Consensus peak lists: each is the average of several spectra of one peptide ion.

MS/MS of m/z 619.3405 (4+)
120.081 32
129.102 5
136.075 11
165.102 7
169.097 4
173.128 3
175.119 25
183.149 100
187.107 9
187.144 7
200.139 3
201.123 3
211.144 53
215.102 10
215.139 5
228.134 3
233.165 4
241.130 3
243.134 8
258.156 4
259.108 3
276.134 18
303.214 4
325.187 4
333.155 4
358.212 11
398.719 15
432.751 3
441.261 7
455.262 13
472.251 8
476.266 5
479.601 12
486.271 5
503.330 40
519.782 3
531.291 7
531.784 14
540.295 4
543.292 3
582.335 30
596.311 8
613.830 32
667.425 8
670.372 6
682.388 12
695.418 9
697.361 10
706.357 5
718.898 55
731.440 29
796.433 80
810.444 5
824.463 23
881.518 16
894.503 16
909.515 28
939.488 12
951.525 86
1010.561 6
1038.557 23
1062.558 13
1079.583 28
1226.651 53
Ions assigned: 183.149 = int. PI-CO, 951.525 = y8, 796.433 = b7, 718.898 = y12(2+), 1226.651 = y10, 211.144 = int. PI, 503.330 = y4, 120.081 = imm. F, 613.830 = y10(2+), 731.440 = y6, 1079.583 = y9, 909.515 = b8, 175.119 = y1, 1038.557 = b9, 276.134 = int. FQ, 881.518 = a8, 894.503 = y7, 398.719 = b7(2+), 531.784 = y9-NH3(2+), 455.262 = b8(2+), 1062.558 = y9-NH3, 479.601 = y12(3+), 682.388 = b6, 358.212 = int. PIF, 136.075 = imm. Y, 215.102 = b2, 187.107 = a2, 243.134 = int. LE, 472.251 = b4, 531.291 = y9-H2O(2+), 1010.561 = a9, 670.372 = y11(2+), 486.271 = int. PIFQ, 476.266 = y8(2+), 215.139 = int. LE-CO, 706.357 = int. PIFQGY, 325.187 = int. PIN, 258.156 = int. TR, 333.155 = int. FQG, 303.214 = y2, 540.295 = y9(2+), 519.782 = b9(2+), 228.134 = int. IN, 201.123 = int. SL, 200.139 = y3-NH3(2+), 173.128 = int. SL-CO, 543.292 = int. PIFQG
ID: VDTRPINLEPIFQGYIDSLKR
Confidence: very high, 99%
Other contenders: none
Monoisotopic mass: 2473.3329 Da; Order taken from the database: V1-D2, T3-R4, P5-I6, I16-D17, S18-L19

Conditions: Biological source: Homo sapiens. Fragmentation | HCD.